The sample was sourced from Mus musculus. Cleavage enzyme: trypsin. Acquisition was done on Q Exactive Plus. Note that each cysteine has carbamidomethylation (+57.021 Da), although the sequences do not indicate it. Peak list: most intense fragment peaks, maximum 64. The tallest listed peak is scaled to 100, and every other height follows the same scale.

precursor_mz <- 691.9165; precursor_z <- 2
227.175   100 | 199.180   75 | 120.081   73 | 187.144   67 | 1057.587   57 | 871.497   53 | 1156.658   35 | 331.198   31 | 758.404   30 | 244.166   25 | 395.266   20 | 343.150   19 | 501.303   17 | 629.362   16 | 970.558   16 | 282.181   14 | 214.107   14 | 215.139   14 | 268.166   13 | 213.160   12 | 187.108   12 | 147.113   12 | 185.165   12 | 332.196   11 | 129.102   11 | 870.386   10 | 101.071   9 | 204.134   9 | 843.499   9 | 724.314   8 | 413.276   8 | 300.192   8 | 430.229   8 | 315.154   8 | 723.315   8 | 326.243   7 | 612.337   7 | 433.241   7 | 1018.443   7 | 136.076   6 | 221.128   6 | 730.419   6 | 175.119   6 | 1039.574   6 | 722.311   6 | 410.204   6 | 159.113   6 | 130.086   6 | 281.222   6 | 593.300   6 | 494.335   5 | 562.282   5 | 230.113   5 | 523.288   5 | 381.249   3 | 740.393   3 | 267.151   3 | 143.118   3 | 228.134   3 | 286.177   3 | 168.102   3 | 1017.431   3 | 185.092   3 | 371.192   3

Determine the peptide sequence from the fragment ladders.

Precursor (2+) at m/z 691.9165: neutral mass 1381.818 Da.

Stepping through the y ions from the C-terminus, beginning from water plus a proton (19.018):
y1 147.113: +128.095 = K
y2 244.166: +97.053 = P
y3 331.198: +87.032 = S
y5 501.303: +170.105 = possibly A + V, or G + L/I (order not shown)
y6 629.362: +128.059 = Q
y7 758.404: +129.042 = E
y8 871.497: +113.093 = L/I
y9 970.558: +99.061 = V
y10 1057.587: +87.029 = S
y11 1156.658: +99.071 = V
Interval from the last y ion to the full peptide (MH+): 226.17 = a mass that would fit L/I + L/I

The b ladder begins at 1.007 (a proton) and is read from the N-terminus:
b2 227.175: +226.168 = a mass that would fit L/I + L/I
b3 326.243: +99.068 = V
b4 413.276: +87.033 = S

Sequence with mass gaps: [gap 226.168]VSVLEQ[gap 170.105]SPK. L stands for leucine or isoleucine, which have the same mass.

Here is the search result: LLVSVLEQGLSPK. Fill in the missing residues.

Gap 226.168 -> LL (226.168)
Gap 170.105 -> GL (170.106)
The peptide's calculated mass is 1381.818 Da.

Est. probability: 0.99
Fragment assignments:
227.175,b2
199.180,a2
1057.587,y10
871.497,y8
1156.658,y11
331.198,y3
758.404,y7
244.166,y2
395.266,b4-H2O
501.303,y5
629.362,y6
970.558,y9
282.181,int(LVS-H2O)
268.166,int(VSV-H2O)
213.160,int(LV)
187.108,int(VS)
147.113,y1
185.165,int(LV-CO)
129.102,y1-H2O
101.071,imm Q
413.276,b4
300.192,int(LVS)
326.243,b3
612.337,y6-NH3
1039.574,y10-H2O
159.113,int(VS-CO)
130.086,y1-NH3
494.335,b5-H2O
740.393,y7-H2O
286.177,int(VSV)
185.092,int(SP)
371.192,y7-NH3++